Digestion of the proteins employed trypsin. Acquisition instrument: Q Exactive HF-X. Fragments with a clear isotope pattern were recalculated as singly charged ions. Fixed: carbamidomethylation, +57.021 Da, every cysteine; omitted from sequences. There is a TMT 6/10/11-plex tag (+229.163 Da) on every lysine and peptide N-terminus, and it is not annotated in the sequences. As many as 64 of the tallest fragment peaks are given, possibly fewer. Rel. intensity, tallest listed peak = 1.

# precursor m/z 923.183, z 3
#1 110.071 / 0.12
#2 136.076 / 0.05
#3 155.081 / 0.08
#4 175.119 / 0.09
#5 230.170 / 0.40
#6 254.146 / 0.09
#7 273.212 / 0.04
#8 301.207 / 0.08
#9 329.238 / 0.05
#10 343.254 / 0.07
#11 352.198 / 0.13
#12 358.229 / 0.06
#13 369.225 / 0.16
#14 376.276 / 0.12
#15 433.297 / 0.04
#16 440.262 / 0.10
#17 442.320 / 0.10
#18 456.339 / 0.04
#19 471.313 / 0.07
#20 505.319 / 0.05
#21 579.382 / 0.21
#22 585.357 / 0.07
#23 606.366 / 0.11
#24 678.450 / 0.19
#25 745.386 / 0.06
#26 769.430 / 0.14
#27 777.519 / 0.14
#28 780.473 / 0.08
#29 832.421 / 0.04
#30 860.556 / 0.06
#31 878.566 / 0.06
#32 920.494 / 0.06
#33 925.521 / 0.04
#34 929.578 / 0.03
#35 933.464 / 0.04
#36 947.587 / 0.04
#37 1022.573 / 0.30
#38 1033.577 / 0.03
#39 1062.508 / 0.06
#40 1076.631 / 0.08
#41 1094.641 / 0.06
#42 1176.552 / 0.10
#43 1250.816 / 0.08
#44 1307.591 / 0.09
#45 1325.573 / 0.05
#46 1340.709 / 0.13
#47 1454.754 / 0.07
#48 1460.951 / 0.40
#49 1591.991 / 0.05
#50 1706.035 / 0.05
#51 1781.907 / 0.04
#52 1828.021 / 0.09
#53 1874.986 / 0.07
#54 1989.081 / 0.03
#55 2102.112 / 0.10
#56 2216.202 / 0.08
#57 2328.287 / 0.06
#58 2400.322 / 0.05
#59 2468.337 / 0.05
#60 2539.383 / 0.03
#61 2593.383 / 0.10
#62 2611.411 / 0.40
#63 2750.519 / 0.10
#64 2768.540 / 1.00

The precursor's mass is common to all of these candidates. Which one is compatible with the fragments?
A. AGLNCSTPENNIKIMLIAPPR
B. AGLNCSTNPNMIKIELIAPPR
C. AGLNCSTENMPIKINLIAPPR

Select C (AGLNCSTENMPIKINLIAPPR). How many b and y ions match? 13 for A, 13 for B and 21 for C.

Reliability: high, 99%
Peak labels: 175.119 (y1); 230.170 (whole tag); 273.212 (a1); 301.207 (b1); 352.198 (y3-17); 358.229 (b2); 369.225 (y3); 440.262 (y4); 471.313 (b3); 585.357 (b4); 745.386 (b5); 780.473 (y7); 832.421 (b6); 933.464 (b7); 1062.508 (b8); 1176.552 (b9); 1250.816 (y9); 1307.591 (b10); 1460.951 (y11); 1591.991 (y12); 1706.035 (y13); 1874.986 (b13); 2102.112 (b15); 2328.287 (b17)